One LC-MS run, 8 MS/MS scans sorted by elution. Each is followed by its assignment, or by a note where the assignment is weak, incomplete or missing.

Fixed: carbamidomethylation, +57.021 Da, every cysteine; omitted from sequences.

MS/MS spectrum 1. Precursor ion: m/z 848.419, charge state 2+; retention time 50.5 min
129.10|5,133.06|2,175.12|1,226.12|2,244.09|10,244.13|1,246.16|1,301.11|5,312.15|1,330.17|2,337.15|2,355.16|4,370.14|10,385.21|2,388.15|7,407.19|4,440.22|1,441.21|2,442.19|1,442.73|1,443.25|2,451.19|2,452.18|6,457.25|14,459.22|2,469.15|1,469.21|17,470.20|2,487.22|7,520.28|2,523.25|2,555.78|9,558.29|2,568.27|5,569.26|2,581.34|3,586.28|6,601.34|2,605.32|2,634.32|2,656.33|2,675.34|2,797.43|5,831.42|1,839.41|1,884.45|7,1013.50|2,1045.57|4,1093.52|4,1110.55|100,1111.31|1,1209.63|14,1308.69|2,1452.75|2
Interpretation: DQGSVVPESPKDQGPR
Match confidence: 0.99
Theoretical neutral mass: 1694.8224 Da
Explained peaks:
ion	m/z
y(1)	175.12
b(2)	244.09
internal KD	244.13
b(3)	301.11
b(4)-H2O	370.14
b(4)	388.15
y(8) 2+	442.73
y(4)	457.25
a(5)	459.22
b(5)-H2O	469.21
b(5)-NH3	470.20
b(5)	487.22
y(10) 2+	555.78
a(6)	558.29
b(6)-H2O	568.27
b(6)-NH3	569.26
b(6)	586.28
y(11) 2+	605.32
y(7)	797.43
precursor-H2O 2+	839.41
y(8)	884.45
y(9)	1013.50
y(10)-NH3	1093.52
y(10)	1110.55
y(11)	1209.63
y(12)	1308.69
y(14)	1452.75

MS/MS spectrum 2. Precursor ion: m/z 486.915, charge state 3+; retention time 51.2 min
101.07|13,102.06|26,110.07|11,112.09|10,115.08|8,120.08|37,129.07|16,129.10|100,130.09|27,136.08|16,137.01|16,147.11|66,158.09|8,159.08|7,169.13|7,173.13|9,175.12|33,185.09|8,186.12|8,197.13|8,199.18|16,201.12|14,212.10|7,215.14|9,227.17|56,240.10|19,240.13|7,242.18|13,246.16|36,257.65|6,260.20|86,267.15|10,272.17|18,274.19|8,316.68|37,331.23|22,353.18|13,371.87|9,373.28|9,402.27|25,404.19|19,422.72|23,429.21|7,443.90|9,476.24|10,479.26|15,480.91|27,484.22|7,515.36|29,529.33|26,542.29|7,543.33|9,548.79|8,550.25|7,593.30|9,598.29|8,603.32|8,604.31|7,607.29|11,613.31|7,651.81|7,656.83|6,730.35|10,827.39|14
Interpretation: ESERLPDRTEAR
Match confidence: 0.99
Theoretical neutral mass: 1457.7223 Da
Explained peaks:
ion	m/z
a(1)	102.06
imm. R-NH3	112.09
y(1)-NH3	158.09
y(1)	175.12
y(2)	246.16
y(5) 2+	316.68
y(9) 3+	371.87
y(7) 2+	422.72
y(11) 3+	443.90
y(4)	476.24
y(8) 2+	479.26
precursor-H2O 3+	480.91
b(4)-H2O	484.22
y(9)-NH3 2+	548.79
b(10) 2+	607.29
y(10)-NH3 2+	613.31
y(11)-NH3 2+	656.83
y(6)-NH3	730.35
b(7)	827.39

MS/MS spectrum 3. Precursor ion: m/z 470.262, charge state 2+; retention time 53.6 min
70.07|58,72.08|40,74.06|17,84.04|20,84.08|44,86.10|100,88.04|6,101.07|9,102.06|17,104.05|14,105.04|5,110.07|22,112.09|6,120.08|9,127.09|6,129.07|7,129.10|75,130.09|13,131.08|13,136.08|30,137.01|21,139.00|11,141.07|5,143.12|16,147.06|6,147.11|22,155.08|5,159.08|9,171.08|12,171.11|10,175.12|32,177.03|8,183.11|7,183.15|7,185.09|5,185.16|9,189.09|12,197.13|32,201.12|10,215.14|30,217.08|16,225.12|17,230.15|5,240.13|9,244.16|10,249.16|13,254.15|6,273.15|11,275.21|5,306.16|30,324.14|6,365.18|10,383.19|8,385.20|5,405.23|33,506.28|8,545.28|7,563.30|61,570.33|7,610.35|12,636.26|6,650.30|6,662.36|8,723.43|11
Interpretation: TDLTSFKK
Match confidence: 0.99
Theoretical neutral mass: 938.5073 Da
Explained peaks:
ion	m/z
a(1)	74.06
imm. K-NH3	84.08
imm. L/I	86.10
imm. D	88.04
imm. F	120.08
y(1)-H2O	129.10
y(1)-NH3	130.09
y(1)	147.11
a(2)	189.09
b(2)	217.08
y(2)	275.21
y(5)	610.35
y(6)	723.43

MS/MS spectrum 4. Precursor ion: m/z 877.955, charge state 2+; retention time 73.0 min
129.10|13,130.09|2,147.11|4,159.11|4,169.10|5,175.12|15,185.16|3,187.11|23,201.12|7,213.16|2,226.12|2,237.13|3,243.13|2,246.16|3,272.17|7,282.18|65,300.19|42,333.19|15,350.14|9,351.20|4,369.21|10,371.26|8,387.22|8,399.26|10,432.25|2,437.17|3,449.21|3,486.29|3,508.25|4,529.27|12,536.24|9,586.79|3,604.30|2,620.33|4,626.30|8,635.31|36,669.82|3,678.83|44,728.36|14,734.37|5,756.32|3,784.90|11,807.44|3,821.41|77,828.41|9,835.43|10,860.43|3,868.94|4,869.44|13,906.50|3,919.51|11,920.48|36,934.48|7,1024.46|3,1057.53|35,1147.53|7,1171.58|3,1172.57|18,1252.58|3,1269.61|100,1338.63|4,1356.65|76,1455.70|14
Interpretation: VSLVSPDHVSNSTVSAR
Match confidence: 0.99
Theoretical neutral mass: 1753.8959 Da
Explained peaks:
ion	m/z
a(2)	159.11
b(2)-H2O	169.10
y(1)	175.12
internal LV-CO	185.16
b(2)	187.11
internal SL	201.12
internal LV	213.16
internal HV	237.13
y(2)	246.16
b(3)-H2O	282.18
b(3)	300.19
y(3)	333.19
internal PDH	350.14
a(4)	371.26
internal SLVS	387.22
b(4)	399.26
y(4)	432.25
internal SPDH	437.17
internal PDHV	449.21
b(5)	486.29
y(10) 2+	529.27
internal PDHVS	536.24
y(11) 2+	586.79
y(6)	620.33
y(12)-H2O 2+	626.30
y(12) 2+	635.31
y(13)-H2O 2+	669.82
y(13) 2+	678.83
y(14) 2+	728.36
y(7)	734.37
y(15) 2+	784.90
a(8)	807.44
y(8)	821.41
y(16) 2+	828.41
b(8)	835.43
precursor-H2O 2+	868.94
precursor-NH3 2+	869.44
a(9)	906.50
y(9)	920.48
b(9)	934.48
y(10)	1057.53
y(11)	1172.57
y(12)-NH3	1252.58
y(12)	1269.61
y(13)-H2O	1338.63
y(13)	1356.65
y(14)	1455.70

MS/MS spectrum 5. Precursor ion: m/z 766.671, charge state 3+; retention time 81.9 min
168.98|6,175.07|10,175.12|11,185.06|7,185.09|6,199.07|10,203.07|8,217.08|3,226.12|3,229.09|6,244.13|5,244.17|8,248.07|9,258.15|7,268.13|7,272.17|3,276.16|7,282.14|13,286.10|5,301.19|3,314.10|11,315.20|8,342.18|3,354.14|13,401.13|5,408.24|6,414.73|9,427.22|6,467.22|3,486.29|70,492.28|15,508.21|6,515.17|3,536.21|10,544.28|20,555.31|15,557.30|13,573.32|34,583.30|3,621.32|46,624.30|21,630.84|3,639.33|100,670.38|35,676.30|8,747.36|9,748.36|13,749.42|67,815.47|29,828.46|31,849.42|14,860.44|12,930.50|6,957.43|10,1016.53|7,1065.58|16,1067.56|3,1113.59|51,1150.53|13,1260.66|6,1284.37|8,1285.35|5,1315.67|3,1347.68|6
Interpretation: DSESSNDDTSFPSTPEAIKDR
Match confidence: 0.90
Theoretical neutral mass: 2296.9931 Da
Explained peaks:
ion	m/z
a(2)	175.07
y(1)	175.12
b(2)-H2O	185.06
b(2)	203.07
b(3)-H2O	314.10
b(4)-H2O	401.13
y(7) 2+	414.73
y(10) 2+	557.30
y(11) 2+	630.84
y(7)	828.46
y(9)	1016.53
y(10)	1113.59
y(11)	1260.66
y(12)	1347.68

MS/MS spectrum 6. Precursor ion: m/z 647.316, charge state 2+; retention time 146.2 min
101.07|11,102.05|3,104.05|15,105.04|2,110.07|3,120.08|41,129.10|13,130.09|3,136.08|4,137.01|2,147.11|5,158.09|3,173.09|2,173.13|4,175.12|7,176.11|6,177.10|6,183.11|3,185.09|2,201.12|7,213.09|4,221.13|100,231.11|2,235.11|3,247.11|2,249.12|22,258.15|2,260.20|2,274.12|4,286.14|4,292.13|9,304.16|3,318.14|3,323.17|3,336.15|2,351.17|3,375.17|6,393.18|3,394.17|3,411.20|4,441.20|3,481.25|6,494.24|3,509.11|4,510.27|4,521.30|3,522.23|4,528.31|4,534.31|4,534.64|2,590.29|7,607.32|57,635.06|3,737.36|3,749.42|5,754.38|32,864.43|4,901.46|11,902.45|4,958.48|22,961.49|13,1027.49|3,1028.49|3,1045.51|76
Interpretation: TFSGFFPSTFR
Match confidence: 0.99
Theoretical neutral mass: 1292.6190 Da
Explained peaks:
ion	m/z
imm. F	120.08
y(1)	175.12
internal PS	185.09
a(2)	221.13
b(2)-H2O	231.11
internal FS	235.11
b(2)	249.12
internal FSG-H2O	274.12
internal PST	286.14
internal FSG	292.13
y(5) 2+	304.16
b(3)-H2O	318.14
b(3)	336.15
b(4)-H2O	375.17
b(4)	393.18
y(4)	510.27
b(5)-H2O	522.23
y(5)-NH3	590.29
y(5)	607.32
y(6)-NH3	737.36
y(6)	754.38
y(7)	901.46
y(8)	958.48
y(9)-H2O	1027.49
y(9)-NH3	1028.49
y(9)	1045.51

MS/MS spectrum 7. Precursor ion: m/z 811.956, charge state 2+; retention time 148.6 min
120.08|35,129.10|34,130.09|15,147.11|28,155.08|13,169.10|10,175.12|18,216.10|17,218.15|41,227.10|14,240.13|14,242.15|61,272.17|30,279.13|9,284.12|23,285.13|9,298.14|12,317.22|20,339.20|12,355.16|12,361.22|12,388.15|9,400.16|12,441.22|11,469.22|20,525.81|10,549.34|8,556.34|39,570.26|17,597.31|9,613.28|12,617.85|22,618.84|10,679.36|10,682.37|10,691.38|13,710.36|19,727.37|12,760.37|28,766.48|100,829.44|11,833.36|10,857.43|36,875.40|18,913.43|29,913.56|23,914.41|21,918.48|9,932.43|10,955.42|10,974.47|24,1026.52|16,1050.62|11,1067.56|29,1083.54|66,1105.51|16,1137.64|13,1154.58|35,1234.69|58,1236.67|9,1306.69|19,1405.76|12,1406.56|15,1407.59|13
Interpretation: AGIFPSHFPLPAAVAK
Match confidence: 0.99
Theoretical neutral mass: 1621.8980 Da
Explained peaks:
ion	m/z
imm. F	120.08
y(1)-H2O	129.10
y(1)-NH3	130.09
y(1)	147.11
internal PA	169.10
y(2)	218.15
internal PAA	240.13
b(3)	242.15
internal HF	285.13
y(3)	317.22
internal PAAV	339.20
internal FPSH	469.22
y(10) 2+	525.81
internal PLPAAV	549.34
y(6)	556.34
y(12) 2+	617.85
internal PSHFPL	679.36
a(7)	682.37
y(13) 2+	691.38
b(7)	710.36
y(8)	766.48
a(8)	829.44
b(8)	857.43
b(10)	1067.56
y(11)	1137.64
y(12)	1234.69
b(13)	1306.69
b(14)	1405.76

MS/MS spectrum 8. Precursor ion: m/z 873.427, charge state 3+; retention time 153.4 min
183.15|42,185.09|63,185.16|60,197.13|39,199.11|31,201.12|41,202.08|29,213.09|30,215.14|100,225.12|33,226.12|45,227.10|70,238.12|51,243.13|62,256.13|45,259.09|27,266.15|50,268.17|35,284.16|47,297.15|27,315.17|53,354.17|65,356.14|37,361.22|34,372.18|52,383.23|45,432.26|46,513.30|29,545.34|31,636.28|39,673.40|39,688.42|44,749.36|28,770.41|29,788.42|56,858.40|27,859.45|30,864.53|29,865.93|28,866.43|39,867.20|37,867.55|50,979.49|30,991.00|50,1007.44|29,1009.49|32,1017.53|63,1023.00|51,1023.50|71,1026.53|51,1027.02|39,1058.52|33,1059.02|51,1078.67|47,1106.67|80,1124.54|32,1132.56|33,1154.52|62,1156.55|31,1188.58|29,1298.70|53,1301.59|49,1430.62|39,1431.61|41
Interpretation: EIEMASEEERPPAQALEIM(ox)MGLK
Match confidence: 0.50
Alternative assignments: EIEMASEEERPPAQALEIMM(ox)GLK, 0.40
The site of the modification is ambiguous.
Explained peaks (best match):
ion	m/z
a(2)	215.14
b(2)-H2O	225.12
b(2)	243.13
b(3)-H2O	354.17
b(3)	372.18
y(17) 2+	979.49
y(18)-CH4SO 2+	991.00
y(18) 2+	1023.00
y(18) 2+ isotope	1023.50
y(19)-CH4SO 2+	1026.53
y(19) 2+	1058.52
y(19) 2+ isotope	1059.02
y(10)-NH3	1132.56
y(21) 2+	1188.58
b(11)	1301.59

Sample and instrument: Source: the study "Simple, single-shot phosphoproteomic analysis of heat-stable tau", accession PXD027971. The study covers Macaca mulatta and Rattus norvegicus. Recorded for this sample: material: dorsolateral prefrontal cortex; time: 19.5 years of age; age group: aged, low tau phosphorylation; extract: heat-stable fraction, total lysate (unenriched). The enzyme used for digestion was trypsin. MS/MS acquired on Q Exactive.